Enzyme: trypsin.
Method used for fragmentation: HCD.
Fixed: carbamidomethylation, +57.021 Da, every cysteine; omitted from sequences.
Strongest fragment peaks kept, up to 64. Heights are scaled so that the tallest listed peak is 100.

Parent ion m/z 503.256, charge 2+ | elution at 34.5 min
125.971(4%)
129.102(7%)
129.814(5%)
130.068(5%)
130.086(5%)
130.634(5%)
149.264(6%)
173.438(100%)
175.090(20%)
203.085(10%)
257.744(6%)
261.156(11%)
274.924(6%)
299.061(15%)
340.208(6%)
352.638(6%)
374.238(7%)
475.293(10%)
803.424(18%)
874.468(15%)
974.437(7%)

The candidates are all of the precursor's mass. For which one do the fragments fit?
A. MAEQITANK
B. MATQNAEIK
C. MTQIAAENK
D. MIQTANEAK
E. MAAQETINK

Pick E, MAAQETINK.

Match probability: 0.99
Peak identities: 129.102 y1-H2O, 130.086 y1-NH3, 175.090 a2, 203.085 b2, 261.156 y2, 374.238 y3, 475.293 y4, 803.424 y7, 874.468 y8